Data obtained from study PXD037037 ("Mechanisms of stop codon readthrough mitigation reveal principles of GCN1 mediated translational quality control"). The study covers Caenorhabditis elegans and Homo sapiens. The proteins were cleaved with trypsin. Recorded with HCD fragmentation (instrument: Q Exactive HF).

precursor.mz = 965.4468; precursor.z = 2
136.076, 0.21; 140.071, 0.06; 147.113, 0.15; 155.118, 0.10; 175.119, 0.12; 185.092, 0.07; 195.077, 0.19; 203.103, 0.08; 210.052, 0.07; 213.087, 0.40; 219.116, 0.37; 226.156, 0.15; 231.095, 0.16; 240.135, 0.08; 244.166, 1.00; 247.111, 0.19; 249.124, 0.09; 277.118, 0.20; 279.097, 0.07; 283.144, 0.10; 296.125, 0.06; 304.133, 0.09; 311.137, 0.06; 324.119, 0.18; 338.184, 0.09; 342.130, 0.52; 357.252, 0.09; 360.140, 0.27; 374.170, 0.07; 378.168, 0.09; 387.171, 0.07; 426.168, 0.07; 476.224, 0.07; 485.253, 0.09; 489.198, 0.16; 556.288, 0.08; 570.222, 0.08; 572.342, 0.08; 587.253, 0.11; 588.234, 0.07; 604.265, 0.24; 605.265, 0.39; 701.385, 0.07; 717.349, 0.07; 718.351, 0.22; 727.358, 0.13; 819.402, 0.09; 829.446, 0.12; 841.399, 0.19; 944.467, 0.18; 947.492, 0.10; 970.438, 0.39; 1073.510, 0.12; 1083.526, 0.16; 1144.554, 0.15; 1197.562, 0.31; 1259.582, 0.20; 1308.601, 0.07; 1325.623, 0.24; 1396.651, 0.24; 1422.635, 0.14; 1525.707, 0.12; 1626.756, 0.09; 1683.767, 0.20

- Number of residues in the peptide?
  Its length is 17 residues.

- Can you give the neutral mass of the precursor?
  Neutral mass = 2 × (m/z − 1.00728) = 1928.879 Da.

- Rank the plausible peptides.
  - M[Oxidation]VGTEAQNIENGNAFYR - near certain

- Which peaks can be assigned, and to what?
  y1: 175.119
y2: 338.184
y3: 485.253
y4: 556.288
y6: 727.358
y7: 841.399
y8: 970.438
y9: 1083.526
y10: 1197.562
y11: 1325.623
y12: 1396.651
y13: 1525.707
y14: 1626.756
y15: 1683.767
b2: 247.111
b3: 304.133
b6: 605.265
y11-NH3: 1308.601
b3-CH4SO: 240.135
b4-H2O: 387.171
b6-H2O: 587.253
a2: 219.116
imm. Y: 136.076
Likely interfering peptide: ETEFYDAENQENTIPK, 2+, precursor 964.43. Ions: y1 147.113, y2 244.166, y3 357.252, b3 360.140, y5 572.342, y6 701.385, y7 829.446